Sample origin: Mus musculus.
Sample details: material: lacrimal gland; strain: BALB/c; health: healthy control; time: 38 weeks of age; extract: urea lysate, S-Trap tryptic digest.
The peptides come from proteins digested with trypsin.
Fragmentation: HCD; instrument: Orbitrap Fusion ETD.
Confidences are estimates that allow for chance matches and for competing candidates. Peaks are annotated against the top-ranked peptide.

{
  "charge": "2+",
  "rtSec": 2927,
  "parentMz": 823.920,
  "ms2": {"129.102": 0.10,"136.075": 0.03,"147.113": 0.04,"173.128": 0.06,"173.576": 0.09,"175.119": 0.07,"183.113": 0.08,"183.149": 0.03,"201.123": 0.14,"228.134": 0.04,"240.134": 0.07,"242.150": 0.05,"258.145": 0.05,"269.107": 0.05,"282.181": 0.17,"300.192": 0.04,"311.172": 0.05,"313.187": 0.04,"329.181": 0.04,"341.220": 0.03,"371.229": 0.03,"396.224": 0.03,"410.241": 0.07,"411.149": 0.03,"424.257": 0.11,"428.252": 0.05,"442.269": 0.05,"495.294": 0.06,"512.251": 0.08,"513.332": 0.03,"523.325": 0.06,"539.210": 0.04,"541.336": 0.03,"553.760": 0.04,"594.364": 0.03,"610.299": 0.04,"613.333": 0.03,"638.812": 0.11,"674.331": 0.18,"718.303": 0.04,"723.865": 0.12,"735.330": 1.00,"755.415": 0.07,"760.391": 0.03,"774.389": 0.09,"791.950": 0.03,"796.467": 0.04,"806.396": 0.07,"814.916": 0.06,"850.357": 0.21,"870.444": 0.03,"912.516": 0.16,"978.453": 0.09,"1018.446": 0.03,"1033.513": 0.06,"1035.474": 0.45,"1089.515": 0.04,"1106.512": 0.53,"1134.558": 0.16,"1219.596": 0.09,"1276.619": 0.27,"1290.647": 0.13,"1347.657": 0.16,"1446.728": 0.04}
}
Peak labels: y1 = 175.119, y3 = 411.149, y4 = 539.210, y6 = 735.330, y7 = 850.357, y8 = 978.453, y9 = 1035.474, y10 = 1106.512, y10^2 = 553.760, y11 = 1219.596, y11^2 = 610.299, y12 = 1276.619, y12^2 = 638.812, y13 = 1347.657, y13^2 = 674.331, y14 = 1446.728, y14^2 = 723.865, y15^2 = 774.389, b2 = 201.123, b3 = 300.192, b4 = 371.229, b5 = 428.252, b6 = 541.336, b10 = 912.516, y6-17 = 718.303, y9-17 = 1018.446, b2-18 = 183.113, b3-18 = 282.181, b5-18 = 410.241, b6-18 = 523.325, b7-18 = 594.364, a2 = 173.128, p-18^2 = 814.916, internal-VQ = 228.134, internal-AGL = 242.150, internal-AGLA = 313.187, internal-TVAG = 329.181, internal-VAGL = 341.220
Proposed sequence: VTVAGLAGKDPVQC[Methylthio]SR (0.99)
Chemical formula: C68H119N21O22S2
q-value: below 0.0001
From protein: Parkinson disease protein 7 homolog (Park7, Q99LX0)
Protein positions: 33-48